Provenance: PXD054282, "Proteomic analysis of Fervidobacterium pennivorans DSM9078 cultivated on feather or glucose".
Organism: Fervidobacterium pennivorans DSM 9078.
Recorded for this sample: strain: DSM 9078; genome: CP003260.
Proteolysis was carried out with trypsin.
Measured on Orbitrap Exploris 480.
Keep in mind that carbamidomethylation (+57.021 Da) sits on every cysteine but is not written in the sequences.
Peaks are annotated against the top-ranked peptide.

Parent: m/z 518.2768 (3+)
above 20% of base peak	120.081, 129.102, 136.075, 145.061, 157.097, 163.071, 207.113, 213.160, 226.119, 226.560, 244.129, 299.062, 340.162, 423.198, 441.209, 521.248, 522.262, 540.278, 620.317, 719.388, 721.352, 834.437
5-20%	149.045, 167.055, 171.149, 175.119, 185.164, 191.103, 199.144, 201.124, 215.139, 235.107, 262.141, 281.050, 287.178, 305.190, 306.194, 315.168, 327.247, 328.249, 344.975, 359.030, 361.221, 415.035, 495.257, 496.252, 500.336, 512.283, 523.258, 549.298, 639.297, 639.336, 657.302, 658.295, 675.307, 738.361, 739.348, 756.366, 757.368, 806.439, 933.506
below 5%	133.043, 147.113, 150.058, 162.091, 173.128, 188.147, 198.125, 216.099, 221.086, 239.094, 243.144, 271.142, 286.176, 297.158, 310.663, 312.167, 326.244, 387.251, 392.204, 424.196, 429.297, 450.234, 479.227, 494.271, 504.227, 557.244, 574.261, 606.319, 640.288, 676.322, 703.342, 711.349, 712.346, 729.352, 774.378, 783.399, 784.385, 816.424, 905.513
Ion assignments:
m/z 175.119: y1 +R
m/z 361.221: y3 +SV
m/z 521.248: y4 +C
m/z 620.317: y5 +V
m/z 310.663: y5^2+
m/z 719.388: y6 +V
m/z 450.234: b4
m/z 549.298: b5 +V
m/z 606.319: b6 +G
m/z 721.352: b7 +D
m/z 834.437: b8 +I
m/z 933.506: b9 +V
m/z 504.227: y4-NH3
m/z 703.342: b7-H2O
m/z 816.424: b8-H2O
m/z 806.439: a8
m/z 905.513: a9
m/z 315.168: GTVG internal
m/z 133.043: C(cam) immonium
m/z 136.075: Y immonium
Potential peptides:
1. KYGTVGDIVVCSVR | confident, 99%
Chemical formula: C67H113N19O21S; Error: +0.4 ppm; Bond coverage: 9 of 13; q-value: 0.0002; From protein: Large ribosomal subunit protein uL14 (rplN, H9UD87); Organism: Fervidobacterium pennivorans; Neutral mass: 1551.809 Da; Order not fixed by the main ion series: K1-T4, S12-V13